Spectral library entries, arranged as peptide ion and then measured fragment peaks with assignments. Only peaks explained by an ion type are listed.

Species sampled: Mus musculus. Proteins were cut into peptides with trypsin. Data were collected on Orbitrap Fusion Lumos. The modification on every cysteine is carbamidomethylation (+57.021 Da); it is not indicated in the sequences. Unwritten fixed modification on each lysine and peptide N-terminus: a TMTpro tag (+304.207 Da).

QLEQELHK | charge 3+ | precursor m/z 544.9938
1. picco 1045.587 int. 7 <b6>
2. picco 932.505 int. 25 <b5>
3. picco 803.467 int. 18 <b4>
4. picco 701.468 int. 7 <y3>
5. picco 675.403 int. 23 <b3>
6. picco 647.415 int. 19 <a3>
7. picco 588.380 int. 21 <y2>
8. picco 451.323 int. 65 <y1>
9. picco 433.274 int. 38 <b1>
10. picco 305.216 int. 23 <intact tag>
11. picco 294.695 int. 19 <y2^2>
12. picco 110.072 int. 100 <immonium H>
13. picco 102.056 int. 18 <immonium E>
14. picco 101.072 int. 25 <immonium Q>
Est. probability: 0.99